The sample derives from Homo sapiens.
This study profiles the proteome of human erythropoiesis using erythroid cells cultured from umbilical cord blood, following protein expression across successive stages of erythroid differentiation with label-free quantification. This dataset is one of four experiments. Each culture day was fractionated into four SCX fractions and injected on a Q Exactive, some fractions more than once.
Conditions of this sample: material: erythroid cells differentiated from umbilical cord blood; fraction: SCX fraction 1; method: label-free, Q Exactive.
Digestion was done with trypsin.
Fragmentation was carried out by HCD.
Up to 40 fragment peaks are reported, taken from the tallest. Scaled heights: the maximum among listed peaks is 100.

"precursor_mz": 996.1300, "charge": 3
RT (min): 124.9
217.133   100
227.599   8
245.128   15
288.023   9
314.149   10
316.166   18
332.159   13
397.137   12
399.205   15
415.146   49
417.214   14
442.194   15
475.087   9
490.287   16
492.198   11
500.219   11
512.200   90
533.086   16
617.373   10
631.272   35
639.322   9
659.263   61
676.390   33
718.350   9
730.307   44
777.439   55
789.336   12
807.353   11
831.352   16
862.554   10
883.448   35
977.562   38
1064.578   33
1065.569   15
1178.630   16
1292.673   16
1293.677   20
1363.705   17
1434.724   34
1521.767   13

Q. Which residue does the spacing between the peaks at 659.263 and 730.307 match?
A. Spacing 71.044 -> alanine (A), residue mass 71.037.

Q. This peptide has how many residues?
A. Its length is 29 residues.

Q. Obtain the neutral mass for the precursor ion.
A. Taking the proton mass 1.00728 off the m/z and then multiplying by 3 gives 2985.368 Da.

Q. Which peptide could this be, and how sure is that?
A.
#1 (-17.03)-QSTDPFATSSTDPFSAANNSSITSVETLK (99%)

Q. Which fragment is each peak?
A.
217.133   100 internal-PF-CO
227.599   8 none
245.128   15 internal-PF
288.023   9 none
314.149   10 internal-PFS-H2O
316.166   18 internal-PFA
332.159   13 internal-PFS
397.137   12 b4-H2O
399.205   15 none
415.146   49 b4
417.214   14 internal-PFAT
442.194   15 none
475.087   9 none
490.287   16 y4
492.198   11 none
500.219   11 none
512.200   90 b5
533.086   16 none
617.373   10 none
631.272   35 a6
639.322   9 none
659.263   61 b6
676.390   33 y6
718.350   9 none
730.307   44 b7
777.439   55 y7
789.336   12 none
807.353   11 none
831.352   16 b8
862.554   10 none
883.448   35 y17++
977.562   38 y9
1064.578   33 y10
1065.569   15 none
1178.630   16 y11
1292.673   16 y12
1293.677   20 y12 isotope
1363.705   17 y13
1434.724   34 y14
1521.767   13 y15